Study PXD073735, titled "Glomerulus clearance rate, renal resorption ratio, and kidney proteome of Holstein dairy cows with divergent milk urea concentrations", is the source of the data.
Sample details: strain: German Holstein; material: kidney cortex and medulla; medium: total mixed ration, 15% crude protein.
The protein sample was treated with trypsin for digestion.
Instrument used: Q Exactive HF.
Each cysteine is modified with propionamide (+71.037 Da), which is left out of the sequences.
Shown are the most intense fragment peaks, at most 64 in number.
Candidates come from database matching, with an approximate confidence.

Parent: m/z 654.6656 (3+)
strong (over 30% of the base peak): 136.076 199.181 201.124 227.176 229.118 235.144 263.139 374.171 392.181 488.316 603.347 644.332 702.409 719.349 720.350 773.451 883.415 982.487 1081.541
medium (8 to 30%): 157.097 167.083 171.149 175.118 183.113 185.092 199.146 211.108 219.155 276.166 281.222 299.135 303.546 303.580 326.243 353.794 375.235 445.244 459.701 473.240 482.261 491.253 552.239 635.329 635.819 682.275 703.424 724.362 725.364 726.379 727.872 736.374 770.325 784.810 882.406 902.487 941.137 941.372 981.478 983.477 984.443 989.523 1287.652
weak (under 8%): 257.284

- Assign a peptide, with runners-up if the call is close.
  EVYVPSPSNSEAVDLVTR (99%)

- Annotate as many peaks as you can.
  {"136.076": "imm(Y)", "157.097": "int(PS-28)", "167.083": "int(PS-18)", "175.118": "y1", "185.092": "int(PS)", "201.124": "a2", "211.108": "b2-18", "229.118": "b2", "235.144": "int(VY-28)", "263.139": "int(VY)", "276.166": "y2", "299.135": "int(PSN)", "374.171": "b3-18", "375.235": "y3", "392.181": "b3", "473.240": "b4-18", "488.316": "y4", "491.253": "b4", "603.347": "y5", "635.329": "y12-18^2", "635.819": "y12-17^2", "644.332": "y12^2", "702.409": "y6", "736.374": "y14^2", "773.451": "y7", "902.487": "y8", "989.523": "y9", "1287.652": "y12"}

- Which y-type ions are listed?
  y1, y2, y3, y4, y5, y6, y7, y8, y9, y12 and y14.

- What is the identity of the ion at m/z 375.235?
  You are looking at y3 at m/z 375.235, which corresponds to the last 3 residues (VTR), charge 1+.